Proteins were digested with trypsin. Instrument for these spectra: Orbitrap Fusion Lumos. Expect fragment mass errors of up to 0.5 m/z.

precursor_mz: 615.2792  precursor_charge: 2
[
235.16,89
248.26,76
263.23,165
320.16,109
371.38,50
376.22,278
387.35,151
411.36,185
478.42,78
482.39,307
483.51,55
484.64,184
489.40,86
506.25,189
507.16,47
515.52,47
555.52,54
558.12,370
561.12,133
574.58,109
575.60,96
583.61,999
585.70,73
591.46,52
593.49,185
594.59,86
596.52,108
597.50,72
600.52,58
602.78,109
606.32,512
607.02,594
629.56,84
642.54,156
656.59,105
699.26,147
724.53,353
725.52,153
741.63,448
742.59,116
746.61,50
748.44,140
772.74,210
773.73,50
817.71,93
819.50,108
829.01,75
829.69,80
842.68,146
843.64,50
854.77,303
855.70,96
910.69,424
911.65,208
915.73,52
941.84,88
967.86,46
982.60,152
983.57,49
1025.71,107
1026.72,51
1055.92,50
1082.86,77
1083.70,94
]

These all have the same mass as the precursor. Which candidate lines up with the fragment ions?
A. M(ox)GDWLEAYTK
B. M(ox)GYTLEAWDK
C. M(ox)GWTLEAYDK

The answer is A.

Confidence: high
Explained peaks:
248.26: y(2)
320.16: b(3)
411.36: y(3)
478.42: a(4)
482.39: y(4)
483.51: y(4) M+1
506.25: b(4)
507.16: b(4) M+1
591.46: a(5)
606.32: parent-18^2
724.53: y(6)
725.52: y(6) M+1
748.44: b(6)
819.50: b(7)
910.69: y(7)
911.65: y(7) M+1
982.60: b(8)
983.57: b(8) M+1
1025.71: y(8)
1026.72: y(8) M+1
1083.70: b(9)